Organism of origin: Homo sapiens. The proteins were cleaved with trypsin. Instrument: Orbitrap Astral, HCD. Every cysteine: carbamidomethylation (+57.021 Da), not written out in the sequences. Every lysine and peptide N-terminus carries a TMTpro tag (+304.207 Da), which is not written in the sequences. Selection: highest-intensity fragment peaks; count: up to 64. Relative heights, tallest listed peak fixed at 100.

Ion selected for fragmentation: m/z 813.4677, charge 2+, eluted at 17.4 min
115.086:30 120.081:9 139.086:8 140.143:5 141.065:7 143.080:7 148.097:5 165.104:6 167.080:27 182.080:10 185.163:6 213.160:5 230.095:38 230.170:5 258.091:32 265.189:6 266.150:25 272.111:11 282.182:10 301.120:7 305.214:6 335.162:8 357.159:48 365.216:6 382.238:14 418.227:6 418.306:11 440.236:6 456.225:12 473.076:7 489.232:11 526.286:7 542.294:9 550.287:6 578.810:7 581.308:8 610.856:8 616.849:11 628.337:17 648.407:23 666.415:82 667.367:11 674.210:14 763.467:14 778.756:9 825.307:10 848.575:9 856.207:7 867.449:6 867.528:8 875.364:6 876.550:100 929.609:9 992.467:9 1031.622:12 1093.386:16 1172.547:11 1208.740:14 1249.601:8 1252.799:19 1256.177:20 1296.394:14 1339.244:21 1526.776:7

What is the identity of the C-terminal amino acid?
Y, tyrosine.

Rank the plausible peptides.
LTFPLPCVVLY, very strong

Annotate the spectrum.
b5 = 876.550, b3 = 666.415, internal PCV = 357.159, b3-H2O = 648.407, b4 = 763.467, internal PCVV = 456.225, y1 = 182.080, F immonium = 120.081, cleaved tag = 305.214

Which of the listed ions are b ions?
b3, b4 and b5.

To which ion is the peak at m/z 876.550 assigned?
Peak m/z 876.550 -> b5: the first 5 residues (LTFPL), charge 1+.